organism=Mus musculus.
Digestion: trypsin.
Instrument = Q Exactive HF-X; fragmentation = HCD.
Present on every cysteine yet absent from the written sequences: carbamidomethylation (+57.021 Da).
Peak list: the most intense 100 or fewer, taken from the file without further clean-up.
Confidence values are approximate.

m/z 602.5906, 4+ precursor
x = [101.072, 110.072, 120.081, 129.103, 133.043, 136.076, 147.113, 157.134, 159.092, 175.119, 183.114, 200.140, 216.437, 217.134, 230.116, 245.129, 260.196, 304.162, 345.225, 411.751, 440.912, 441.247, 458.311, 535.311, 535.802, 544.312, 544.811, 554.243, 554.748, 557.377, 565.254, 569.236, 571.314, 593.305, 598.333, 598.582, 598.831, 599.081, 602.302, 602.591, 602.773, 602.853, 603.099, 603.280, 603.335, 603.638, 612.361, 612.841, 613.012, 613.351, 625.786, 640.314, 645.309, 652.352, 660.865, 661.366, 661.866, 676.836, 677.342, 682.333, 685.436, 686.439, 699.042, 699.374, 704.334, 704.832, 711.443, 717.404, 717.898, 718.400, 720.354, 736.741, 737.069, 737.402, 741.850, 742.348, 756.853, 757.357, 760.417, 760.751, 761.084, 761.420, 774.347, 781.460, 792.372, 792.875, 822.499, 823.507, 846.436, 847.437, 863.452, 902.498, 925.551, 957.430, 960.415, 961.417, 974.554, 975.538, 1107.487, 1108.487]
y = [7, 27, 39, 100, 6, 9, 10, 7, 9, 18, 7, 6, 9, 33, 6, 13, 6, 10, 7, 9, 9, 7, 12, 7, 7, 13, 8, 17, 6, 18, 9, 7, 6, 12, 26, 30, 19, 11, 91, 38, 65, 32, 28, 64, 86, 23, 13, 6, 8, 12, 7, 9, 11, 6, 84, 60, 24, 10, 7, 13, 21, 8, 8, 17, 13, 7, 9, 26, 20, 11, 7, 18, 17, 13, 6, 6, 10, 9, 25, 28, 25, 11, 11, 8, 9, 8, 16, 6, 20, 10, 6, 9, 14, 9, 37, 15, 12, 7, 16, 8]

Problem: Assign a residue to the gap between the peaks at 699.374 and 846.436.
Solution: The observed gap, 147.062, agrees with the residue mass of phenylalanine (F), 147.068.

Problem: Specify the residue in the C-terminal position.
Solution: Arginine [R].

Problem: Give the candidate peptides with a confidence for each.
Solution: KALEEAGFKLPCQLHQVIVAR, probability 99%

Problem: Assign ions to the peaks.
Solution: 101.072 imm. Q, 110.072 imm. H, 120.081 imm. F, 133.043 imm. C(cam), 175.119 y1, 183.114 b2-NH3, 200.140 b2, 345.225 y3, 411.751 y7++, 440.912 y11+++, 441.247 y11+++ iso1, 458.311 y4, 535.311 b10-H2O++, 535.802 b10-NH3++, 544.312 b10++, 544.811 b10++ iso1, 557.377 y5, 571.314 b5, 598.333 precursor-NH3++++, 598.582 precursor-NH3++++ iso1, 598.831 precursor-NH3++++ iso2, 599.081 precursor-NH3++++ iso3, 602.591 precursor++++, 613.012 y16+++, 613.351 y16+++ iso1, 652.352 y11-NH3++, 660.865 y11++, 661.366 y11++ iso1, 661.866 y11++ iso2, 682.333 b7-NH3, 685.436 y6, 686.439 y6 iso1, 699.042 y18+++, 699.374 b7, 717.404 y12++, 736.741 y19+++, 737.069 y19+++ iso1, 737.402 y19+++ iso2, 760.417 y20+++, 760.751 y20+++ iso1, 761.084 y20+++ iso2, 761.420 y20+++ iso3, 781.460 y13++, 822.499 y7, 823.507 y7 iso1, 846.436 b8, 847.437 b8 iso1

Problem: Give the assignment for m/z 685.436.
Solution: It is y6 at m/z 685.436: the last 6 residues (QVIVAR), charge 1+.

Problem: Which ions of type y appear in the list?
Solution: y1, y3, y4, y5, y6, y7, y11, y12, y13, y16, y18, y19 and y20.

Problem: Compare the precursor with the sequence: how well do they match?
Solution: +5.3 ppm, based on a calculated m/z of 602.5874.

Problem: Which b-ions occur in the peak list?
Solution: b2, b5, b7, b8 and b10.